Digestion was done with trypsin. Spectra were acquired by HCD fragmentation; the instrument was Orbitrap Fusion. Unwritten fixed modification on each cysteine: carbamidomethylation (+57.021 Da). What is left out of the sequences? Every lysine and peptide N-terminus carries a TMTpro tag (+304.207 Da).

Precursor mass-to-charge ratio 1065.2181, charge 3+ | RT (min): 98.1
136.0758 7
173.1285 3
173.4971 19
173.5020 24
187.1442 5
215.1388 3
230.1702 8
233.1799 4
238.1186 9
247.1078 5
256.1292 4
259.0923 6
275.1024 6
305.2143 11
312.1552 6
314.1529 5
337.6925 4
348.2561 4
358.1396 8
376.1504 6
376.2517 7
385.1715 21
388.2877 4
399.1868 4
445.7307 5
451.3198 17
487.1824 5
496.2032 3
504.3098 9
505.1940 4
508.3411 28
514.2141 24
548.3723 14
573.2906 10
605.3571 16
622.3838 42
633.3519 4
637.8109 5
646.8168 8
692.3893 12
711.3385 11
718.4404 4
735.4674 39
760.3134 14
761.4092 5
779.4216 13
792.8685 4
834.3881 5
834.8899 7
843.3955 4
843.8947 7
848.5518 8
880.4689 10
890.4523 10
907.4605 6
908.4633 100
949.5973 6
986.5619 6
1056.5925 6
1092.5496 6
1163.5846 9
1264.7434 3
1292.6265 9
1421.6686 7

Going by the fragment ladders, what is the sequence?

The precursor ion at m/z 1065.2181 carries charge 3+, so its neutral mass is 3192.632 Da.

With water plus a proton (19.018) as the starting point, the y ladder from the C-terminus reads:
y1 451.3198: +432.3020 = K(+304.21)
y2 508.3411: +57.0213 = G
y3 622.3838: +114.0427 = N
y4 735.4674: +113.0836 = L/I
y5 848.5518: +113.0844 = L/I
y6 949.5973: +101.0455 = T
y 1264.7434: +315.1461 = an open gap
Subtract the last y ion from the whole peptide (MH+): 1928.90 = an open gap

b series read N-terminus first; origin at a proton (1.007):
b1 376.2517: +375.2444 = A with the terminal +304.21
b2 504.3098: +128.0581 = Q
b3 605.3571: +101.0473 = T
b4 692.3893: +87.0322 = S
b5 779.4216: +87.0323 = S
b6 908.4633: +129.0417 = E
b8 1092.5496: +184.0863 = a gap consistent with P + S
b9 1163.5846: +71.0350 = A
b10 1292.6265: +129.0419 = E
b11 1421.6686: +129.0421 = E

Between the cleavages of b 1421.6686 and y 1264.7434, by the precursor mass: 508.24 = an open gap

Result: AQTSSE(184.0863 Da)AEE(508.24 Da)(315.1461 Da)TLLNGK, incomplete where a mass is shown. L = Leu or Ile.

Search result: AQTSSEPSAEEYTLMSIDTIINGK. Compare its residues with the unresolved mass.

PS weighs 184.085, for the gap of 184.0863.
YTLM weighs 508.236, for the gap of 508.24.
SID weighs 315.143, for the gap of 315.1461.
Whole peptide: calculated 3192.636 Da, measured 3192.632.

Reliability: 0.99
Explained peaks: immonium Y = 136.0758, int(TL-CO) = 187.1442, int(TL) = 215.1388, int(PSA-H2O) = 238.1186, int(PSA) = 256.1292, int(EE) = 259.0923, intact tag = 305.2143, a1+ = 348.2561, b1+ = 376.2517, int(EPSA) = 385.1715, y1+ = 451.3198, b2+ = 504.3098, y2+ = 508.3411, int(PSAEE) = 514.2141, b3+ = 605.3571, y3+ = 622.3838, b4+ = 692.3893, y4-NH3+ = 718.4404, y4+ = 735.4674, b5-H2O+ = 761.4092, b5+ = 779.4216, y5+ = 848.5518, a6+ = 880.4689, b6-H2O+ = 890.4523, b6+ = 908.4633, y6+ = 949.5973, b8+ = 1092.5496, b9+ = 1163.5846, y9+ = 1264.7434, b10+ = 1292.6265, b11+ = 1421.6686